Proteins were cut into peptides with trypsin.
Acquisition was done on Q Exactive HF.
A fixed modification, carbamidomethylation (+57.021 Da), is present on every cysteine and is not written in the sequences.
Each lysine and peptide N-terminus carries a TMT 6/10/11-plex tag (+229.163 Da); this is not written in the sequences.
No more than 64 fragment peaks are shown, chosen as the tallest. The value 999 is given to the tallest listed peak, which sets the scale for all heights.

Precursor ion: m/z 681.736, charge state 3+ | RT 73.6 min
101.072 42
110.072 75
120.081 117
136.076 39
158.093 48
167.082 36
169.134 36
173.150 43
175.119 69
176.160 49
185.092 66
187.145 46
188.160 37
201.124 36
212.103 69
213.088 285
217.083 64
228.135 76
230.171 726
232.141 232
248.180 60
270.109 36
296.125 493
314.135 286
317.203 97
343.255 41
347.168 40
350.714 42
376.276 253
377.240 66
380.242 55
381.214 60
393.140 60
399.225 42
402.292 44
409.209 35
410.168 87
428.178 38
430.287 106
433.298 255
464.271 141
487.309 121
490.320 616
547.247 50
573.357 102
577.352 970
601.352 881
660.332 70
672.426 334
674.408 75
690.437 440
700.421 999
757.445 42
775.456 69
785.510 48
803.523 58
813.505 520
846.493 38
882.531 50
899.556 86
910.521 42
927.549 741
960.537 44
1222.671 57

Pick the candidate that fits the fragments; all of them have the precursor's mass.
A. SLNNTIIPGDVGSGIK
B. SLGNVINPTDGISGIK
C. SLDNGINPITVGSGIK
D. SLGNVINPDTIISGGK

SLGNVINPDTIISGGK, labeled D.

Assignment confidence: 99%
Peak annotations:
- int. PD-CO, 185.092
- int. IS, 201.124
- int. NP, 212.103
- int. PD, 213.088
- int. DT, 217.083
- int. IN, 228.135
- tag ion, 230.171
- int. PDT-H2O, 296.125
- int. PDT, 314.135
- b1, 317.203
- y1, 376.276
- a2, 402.292
- int. NPDT, 428.178
- b2, 430.287
- y2, 433.298
- b3, 487.309
- y3, 490.320
- a4, 573.357
- y4, 577.352
- b4, 601.352
- y5-H2O, 672.426
- y5, 690.437
- b5, 700.421
- y6-H2O, 785.510
- y6, 803.523
- b6, 813.505
- a7, 899.556
- b7-NH3, 910.521
- b7, 927.549
- b10-H2O, 1222.671